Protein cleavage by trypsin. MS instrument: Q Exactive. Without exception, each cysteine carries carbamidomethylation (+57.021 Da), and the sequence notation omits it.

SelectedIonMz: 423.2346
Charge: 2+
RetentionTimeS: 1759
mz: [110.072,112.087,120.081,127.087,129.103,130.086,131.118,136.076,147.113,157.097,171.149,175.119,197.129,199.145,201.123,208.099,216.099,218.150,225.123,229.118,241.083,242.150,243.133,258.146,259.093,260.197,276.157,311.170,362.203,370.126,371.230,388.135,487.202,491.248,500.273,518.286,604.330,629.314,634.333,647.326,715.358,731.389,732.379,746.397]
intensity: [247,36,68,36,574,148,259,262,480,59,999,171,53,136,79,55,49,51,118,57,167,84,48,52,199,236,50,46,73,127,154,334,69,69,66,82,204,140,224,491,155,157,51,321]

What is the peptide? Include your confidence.
  VVEEEIK	98%

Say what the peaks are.
171.15 → a2
129.10 → y1-H2O
647.33 → y5
147.11 → y1
388.14 → int(EEE)
746.40 → y6
260.20 → y2
259.09 → int(EE)
241.08 → int(EE-H2O)
371.23 → y3-H2O
130.09 → y1-NH3
629.31 → y5-H2O
199.15 → b2
370.13 → int(EEE-H2O)
225.12 → int(EI-H2O)
518.29 → y4
201.12 → int(VE-CO)
487.20 → int(VEEE)
500.27 → y4-H2O
229.12 → int(VE)
243.13 → int(EI)

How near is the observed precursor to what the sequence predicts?
From the calculated m/z, 423.2344, an error of +0.5 ppm follows.

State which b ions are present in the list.
b2.